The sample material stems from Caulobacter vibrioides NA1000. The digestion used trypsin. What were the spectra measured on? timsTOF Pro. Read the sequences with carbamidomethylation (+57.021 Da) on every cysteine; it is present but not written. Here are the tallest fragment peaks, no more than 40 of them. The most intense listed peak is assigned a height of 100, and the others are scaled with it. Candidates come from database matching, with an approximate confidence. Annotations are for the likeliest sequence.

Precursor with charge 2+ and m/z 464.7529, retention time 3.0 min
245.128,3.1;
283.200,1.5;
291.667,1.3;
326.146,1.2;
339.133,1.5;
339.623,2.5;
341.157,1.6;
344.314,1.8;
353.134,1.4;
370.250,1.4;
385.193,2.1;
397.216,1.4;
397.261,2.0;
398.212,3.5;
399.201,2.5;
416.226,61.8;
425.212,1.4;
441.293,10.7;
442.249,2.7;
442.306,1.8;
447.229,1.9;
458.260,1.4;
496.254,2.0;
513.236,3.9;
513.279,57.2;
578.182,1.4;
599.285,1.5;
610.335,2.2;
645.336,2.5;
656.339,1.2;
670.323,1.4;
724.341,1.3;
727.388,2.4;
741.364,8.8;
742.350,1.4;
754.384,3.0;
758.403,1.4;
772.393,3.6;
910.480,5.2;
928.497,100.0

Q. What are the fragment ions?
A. 245.128 is y(2)-17 | 398.212 is y(4)-18 | 399.201 is y(4)-17 | 416.226 is y(4) | 496.254 is b(5)-17 | 513.236 is y(5)-18 | 513.279 is b(5) | 610.335 is b(6) | 670.323 is y(6)-17 | 741.364 is y(7)-17 | 754.384 is b(8) | 928.497 is precursor

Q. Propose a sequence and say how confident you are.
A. AVARDPGSR
Estimated probability: 99%

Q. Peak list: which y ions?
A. y4.

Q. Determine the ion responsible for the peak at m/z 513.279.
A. m/z 513.279 is labelled b(5), which refers to the first 5 residues (AVARD), charge 1+.

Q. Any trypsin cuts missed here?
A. Yes, 1: after R4.